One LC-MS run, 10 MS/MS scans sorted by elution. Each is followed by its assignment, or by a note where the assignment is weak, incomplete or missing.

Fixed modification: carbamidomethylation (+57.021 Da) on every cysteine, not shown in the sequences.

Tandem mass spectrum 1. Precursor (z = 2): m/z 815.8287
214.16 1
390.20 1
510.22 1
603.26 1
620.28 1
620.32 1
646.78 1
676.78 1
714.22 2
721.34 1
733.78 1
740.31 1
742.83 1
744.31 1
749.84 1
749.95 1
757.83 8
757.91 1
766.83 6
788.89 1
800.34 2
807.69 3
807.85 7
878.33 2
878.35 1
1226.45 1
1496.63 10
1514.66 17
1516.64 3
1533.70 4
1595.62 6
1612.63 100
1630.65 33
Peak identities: 390.20: y3 +NEK | 878.33: y7 | 733.78: b12-H2O^2 | 214.16: a2 | 766.83: precursor-H3PO4^2 | 1630.65: precursor
Match: QISS[Phospho]EKEEDDNEK (long shot, 35%); QIS[Phospho]SEKEEDDNEK (long shot, 25%)
Positional isomers that this scan does not fully resolve.
Measured neutral mass: 1629.643 Da

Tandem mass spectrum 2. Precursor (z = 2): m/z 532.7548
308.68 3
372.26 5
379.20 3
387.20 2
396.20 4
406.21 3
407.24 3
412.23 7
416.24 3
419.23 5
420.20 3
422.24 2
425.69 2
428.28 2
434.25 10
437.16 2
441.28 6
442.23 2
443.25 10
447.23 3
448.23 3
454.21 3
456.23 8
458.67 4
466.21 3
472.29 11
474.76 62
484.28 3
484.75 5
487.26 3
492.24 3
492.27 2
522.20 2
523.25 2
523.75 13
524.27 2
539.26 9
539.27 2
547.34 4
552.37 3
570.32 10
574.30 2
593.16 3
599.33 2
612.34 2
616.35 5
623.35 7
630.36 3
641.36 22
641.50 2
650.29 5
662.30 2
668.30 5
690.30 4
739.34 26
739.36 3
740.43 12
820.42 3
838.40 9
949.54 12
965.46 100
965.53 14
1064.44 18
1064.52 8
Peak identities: 372.26: y3 +PKK | 539.26: y4 +S[Phospho] | 668.30: y5 +E | 739.34: y6 +A | 838.40: y7 +V | 441.28: y4-H3PO4 | 570.32: y5-H3PO4 | 650.29: y5-H2O | 641.36: y6-H3PO4 | 740.43: y7-H3PO4 | 379.20: b4-H2O | 820.42: b8-H3PO4 | 523.75: precursor-H2O^2
Match: EPVAES[Phospho]PKK (near certain, 99%)
Calculated mass: 1063.4951 Da
Cleavages seen: 5 of 8
Species: Homo sapiens
Measured neutral mass: 1063.495 Da

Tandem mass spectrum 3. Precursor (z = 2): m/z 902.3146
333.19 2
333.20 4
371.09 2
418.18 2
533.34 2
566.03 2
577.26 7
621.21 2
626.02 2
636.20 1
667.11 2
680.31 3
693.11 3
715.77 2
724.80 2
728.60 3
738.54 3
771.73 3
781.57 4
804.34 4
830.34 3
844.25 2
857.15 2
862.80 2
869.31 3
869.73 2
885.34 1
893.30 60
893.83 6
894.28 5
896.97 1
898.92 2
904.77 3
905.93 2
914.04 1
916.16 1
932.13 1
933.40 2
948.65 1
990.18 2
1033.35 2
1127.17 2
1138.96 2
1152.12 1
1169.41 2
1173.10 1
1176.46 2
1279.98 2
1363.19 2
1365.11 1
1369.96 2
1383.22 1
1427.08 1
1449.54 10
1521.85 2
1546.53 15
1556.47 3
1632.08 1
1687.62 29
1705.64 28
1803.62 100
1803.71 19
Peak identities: 333.19: y3 +TGR | 577.26: y5 +ED | 1546.53: y14 | 636.20: b6 | 869.31: y7-H2O | 933.40: y9-H3PO4 | 893.30: precursor-H2O^2 | 1803.62: precursor
Match: QEPGGS[Phospho]HGSET[Phospho]EDTGR (toss-up, 50%); QEPGGS[Phospho]HGS[Phospho]ETEDTGR (toss-up, 40%)
Positional isomers that this scan does not fully resolve.
Species: Homo sapiens
Measured neutral mass: 1802.615 Da

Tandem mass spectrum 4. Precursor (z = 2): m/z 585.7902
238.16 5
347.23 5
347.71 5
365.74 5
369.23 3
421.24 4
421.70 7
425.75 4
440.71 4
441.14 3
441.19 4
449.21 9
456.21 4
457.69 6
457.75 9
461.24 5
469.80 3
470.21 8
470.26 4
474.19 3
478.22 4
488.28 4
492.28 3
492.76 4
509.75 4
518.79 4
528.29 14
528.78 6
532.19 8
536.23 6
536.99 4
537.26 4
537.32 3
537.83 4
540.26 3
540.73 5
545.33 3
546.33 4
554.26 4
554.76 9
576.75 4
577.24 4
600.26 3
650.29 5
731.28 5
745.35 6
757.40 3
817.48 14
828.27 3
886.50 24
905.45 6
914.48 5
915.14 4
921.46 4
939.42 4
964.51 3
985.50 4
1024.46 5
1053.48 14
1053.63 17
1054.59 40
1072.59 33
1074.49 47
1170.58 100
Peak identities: 347.23: y3 +SLK | 545.33: y5 +PT | 817.48: y8 +SGK | 441.14: b4 | 886.50: y9-H3PO4 | 1170.58: precursor
Match: VSS[Phospho]SGKPTSLK (toss-up, 55%); VS[Phospho]SSGKPTSLK (long shot, 35%)
Positional isomers that this scan does not fully resolve.
Species: Homo sapiens
Measured neutral mass: 1169.566 Da

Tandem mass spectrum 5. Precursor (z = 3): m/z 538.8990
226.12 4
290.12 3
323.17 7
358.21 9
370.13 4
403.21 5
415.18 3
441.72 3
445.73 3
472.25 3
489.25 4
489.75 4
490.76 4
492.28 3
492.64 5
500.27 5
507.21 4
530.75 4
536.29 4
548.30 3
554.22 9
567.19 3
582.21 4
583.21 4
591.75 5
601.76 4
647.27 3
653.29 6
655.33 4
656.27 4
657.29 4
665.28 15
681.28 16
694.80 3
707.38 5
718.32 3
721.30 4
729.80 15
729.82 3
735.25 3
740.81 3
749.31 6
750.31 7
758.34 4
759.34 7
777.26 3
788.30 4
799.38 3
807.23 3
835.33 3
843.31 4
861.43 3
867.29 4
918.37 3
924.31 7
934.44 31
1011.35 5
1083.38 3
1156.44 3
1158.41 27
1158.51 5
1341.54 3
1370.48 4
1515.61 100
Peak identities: 358.21: y3 +PNK | 835.33: y6 +Y[Phospho]SF | 665.28: y10^2 | 729.80: y11^2 +E | 1515.61: y12 +G | 415.18: b4 | 681.28: b6 +EH | 591.75: y9-H2O^2 | 656.27: y10-H2O^2 | 749.31: y12-H2O^2 | 653.29: a6
Match: VGEEEHVY[Phospho]SFPNK (very likely, 90%); VGEEEHVYS[Phospho]FPNK (long shot, 5%)
Positional isomers that this scan does not fully resolve.
Calculated mass: 1613.6763 Da
Cleavages seen: 7 of 12
Species: Homo sapiens
Measured neutral mass: 1613.675 Da

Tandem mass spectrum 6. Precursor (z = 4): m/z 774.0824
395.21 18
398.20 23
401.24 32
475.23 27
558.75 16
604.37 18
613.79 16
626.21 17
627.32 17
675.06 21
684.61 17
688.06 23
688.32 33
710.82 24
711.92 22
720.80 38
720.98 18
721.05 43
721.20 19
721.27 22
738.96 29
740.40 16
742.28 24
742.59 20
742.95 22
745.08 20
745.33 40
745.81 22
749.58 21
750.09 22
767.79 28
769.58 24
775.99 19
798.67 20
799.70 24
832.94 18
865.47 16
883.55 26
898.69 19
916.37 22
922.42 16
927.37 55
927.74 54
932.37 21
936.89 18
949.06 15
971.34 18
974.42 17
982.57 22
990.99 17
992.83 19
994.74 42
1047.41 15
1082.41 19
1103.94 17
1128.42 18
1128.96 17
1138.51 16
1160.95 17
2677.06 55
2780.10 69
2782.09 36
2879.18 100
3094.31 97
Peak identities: 627.32: y5 | 740.40: y6 +L | 798.67: y20^3 | 2780.10: y24 | 927.37: y24^3 | 2879.18: y25 +V | 745.81: y26^4 +T | 401.24: b4 | 2782.09: b25 | 916.37: b16-NH3^2 | 749.58: precursor-H3PO4^4 | 769.58: precursor-H2O^4
Match: LTVSQGNTS[Phospho]VQQDKS[Phospho]DESDSSLSEVHR (long shot, 10%); LTVSQGNTS[Phospho]VQQDKSDES[Phospho]DSSLSEVHR (long shot, 10%); LTVSQGNTSVQQDKSDES[Phospho]DSS[Phospho]LSEVHR (long shot, 5%); LTVSQGNTSVQQDKSDES[Phospho]DS[Phospho]SLSEVHR (long shot, 5%)
Positional isomers that this scan does not fully resolve.
Measured neutral mass: 3092.300 Da

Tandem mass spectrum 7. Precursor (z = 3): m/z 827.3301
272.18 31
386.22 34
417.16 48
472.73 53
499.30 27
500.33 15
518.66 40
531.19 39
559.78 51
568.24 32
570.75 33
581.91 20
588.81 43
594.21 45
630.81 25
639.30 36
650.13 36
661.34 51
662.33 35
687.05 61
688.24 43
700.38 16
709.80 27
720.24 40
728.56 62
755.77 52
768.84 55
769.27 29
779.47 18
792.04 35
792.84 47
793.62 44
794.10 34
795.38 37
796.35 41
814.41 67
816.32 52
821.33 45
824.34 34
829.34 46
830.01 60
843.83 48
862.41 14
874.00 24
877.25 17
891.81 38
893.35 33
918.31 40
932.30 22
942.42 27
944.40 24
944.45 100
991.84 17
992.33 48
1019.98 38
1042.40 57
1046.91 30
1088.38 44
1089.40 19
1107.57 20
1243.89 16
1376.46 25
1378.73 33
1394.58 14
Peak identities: 272.18: y2 +PR | 386.22: y3 +N | 499.30: y4 +L | 814.41: y7 +DAE | 1046.91: y18^2 | 769.27: b14^2 | 417.16: b8-H2O^2 | 918.31: b17-NH3^2 | 821.33: precursor-H2O^3
Match: GRSSESSCGVDGDY[Phospho]EDAELNPR (long shot, 35%); GRSSES[Phospho]SCGVDGDYEDAELNPR (long shot, 15%); GRSS[Phospho]ESSCGVDGDYEDAELNPR (long shot, 15%); GRSSESS[Phospho]CGVDGDYEDAELNPR (long shot, 15%)
Positional isomers that this scan does not fully resolve.
Measured neutral mass: 2478.968 Da

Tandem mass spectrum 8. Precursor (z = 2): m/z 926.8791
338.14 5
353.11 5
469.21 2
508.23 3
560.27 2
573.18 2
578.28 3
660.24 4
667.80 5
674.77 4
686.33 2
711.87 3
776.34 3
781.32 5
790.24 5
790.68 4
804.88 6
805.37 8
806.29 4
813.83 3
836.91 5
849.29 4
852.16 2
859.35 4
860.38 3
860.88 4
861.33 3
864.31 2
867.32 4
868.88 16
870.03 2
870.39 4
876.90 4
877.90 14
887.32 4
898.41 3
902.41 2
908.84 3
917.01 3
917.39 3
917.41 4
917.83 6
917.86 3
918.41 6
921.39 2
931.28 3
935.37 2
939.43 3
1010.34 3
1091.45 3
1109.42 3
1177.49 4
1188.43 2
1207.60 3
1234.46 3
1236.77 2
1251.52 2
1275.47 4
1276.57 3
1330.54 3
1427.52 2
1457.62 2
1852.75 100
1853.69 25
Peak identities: 805.37: y7 | 1188.43: y10 +S[Phospho]TD | 1275.47: y11 +S | 578.28: b5 | 1234.46: b11 | 1177.49: y11-H3PO4 | 1276.57: y12-H3PO4 | 861.33: y15-H2O^2 | 560.27: b5-H2O | 1251.52: b12-H3PO4 | 877.90: precursor-H3PO4^2 | 917.86: precursor-H2O^2 | 1852.75: precursor
Match: LYDSVSS[Phospho]TDGEDSLER (toss-up, 45%); LYDSVSST[Phospho]DGEDSLER (long shot, 35%); LYDSVS[Phospho]STDGEDSLER (long shot, 10%)
Positional isomers that this scan does not fully resolve.
Species: Homo sapiens
Measured neutral mass: 1851.744 Da

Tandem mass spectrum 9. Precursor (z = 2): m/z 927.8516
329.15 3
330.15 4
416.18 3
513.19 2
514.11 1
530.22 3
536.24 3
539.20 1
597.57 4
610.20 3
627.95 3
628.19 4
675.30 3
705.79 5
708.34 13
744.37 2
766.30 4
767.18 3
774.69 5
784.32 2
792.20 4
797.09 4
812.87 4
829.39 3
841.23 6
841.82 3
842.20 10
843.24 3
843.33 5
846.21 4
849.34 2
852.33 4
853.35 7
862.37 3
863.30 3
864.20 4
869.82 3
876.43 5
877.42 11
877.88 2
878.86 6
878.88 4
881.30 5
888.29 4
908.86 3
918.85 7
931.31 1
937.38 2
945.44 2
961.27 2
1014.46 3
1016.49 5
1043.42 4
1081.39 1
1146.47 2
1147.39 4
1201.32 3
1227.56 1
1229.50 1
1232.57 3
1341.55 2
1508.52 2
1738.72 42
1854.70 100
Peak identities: 708.34: y5 | 876.43: y7 +PA | 1043.42: y8 +S[Phospho] | 1341.55: y11 +NPS | 1508.52: y12 +S[Phospho] | 841.82: y14^2 +SS | 628.19: b6 | 1147.39: b11 | 945.44: y8-H3PO4 | 705.79: y12-H3PO4^2 | 329.15: b4-H2O | 416.18: b5-H3PO4 | 530.22: b6-H3PO4 | 610.20: b6-H2O | 881.30: b9-H3PO4 | 961.27: b9-H2O | 878.86: precursor-H3PO4^2 | 918.85: precursor-H2O^2 | 1854.70: precursor
Match: ATSSS[Phospho]NPSS[Phospho]PAPDWYK (likely, 65%); ATSS[Phospho]SNPSS[Phospho]PAPDWYK (long shot, 10%); ATS[Phospho]SSNPSS[Phospho]PAPDWYK (long shot, 10%)
Positional isomers that this scan does not fully resolve.
Species: Homo sapiens
Measured neutral mass: 1853.689 Da

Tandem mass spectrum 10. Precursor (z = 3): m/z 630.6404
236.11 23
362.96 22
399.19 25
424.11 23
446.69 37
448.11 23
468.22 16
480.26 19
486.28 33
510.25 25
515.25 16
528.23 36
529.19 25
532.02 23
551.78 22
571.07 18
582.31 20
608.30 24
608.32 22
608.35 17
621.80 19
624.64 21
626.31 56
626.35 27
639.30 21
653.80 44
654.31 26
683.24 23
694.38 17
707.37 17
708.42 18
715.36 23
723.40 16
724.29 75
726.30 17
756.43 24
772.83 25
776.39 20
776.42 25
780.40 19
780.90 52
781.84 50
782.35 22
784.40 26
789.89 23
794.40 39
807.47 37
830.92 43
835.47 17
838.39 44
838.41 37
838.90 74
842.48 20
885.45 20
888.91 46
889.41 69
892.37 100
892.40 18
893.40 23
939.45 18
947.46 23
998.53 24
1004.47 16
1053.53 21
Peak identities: 724.29: y6 | 892.37: y8 +PA | 446.69: y8^2 | 528.23: y9^2 +Y | 781.84: y13^2 | 838.39: y14^2 +I | 888.91: y15^2 +T | 835.47: b7 | 998.53: b8 +Y | 626.31: y6-H3PO4 | 794.40: y8-H3PO4 | 772.83: y13-H2O^2 | 807.47: a7 | 624.64: precursor-H2O^3 | 838.90: y14^2+i | 889.41: y15^2+i
Match: LTIQEHLYPAPSS[Phospho]PEK (likely, 80%); LTIQEHLYPAPS[Phospho]SPEK (long shot, 10%)
Positional isomers that this scan does not fully resolve.
Species: Homo sapiens
Measured neutral mass: 1888.899 Da

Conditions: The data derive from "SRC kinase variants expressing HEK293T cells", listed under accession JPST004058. Species of origin: Homo sapiens. Sample conditions: strain: HEK293T; material: cell lysate; extract: TiO2 phosphopeptide enrichment. Enzyme: trypsin.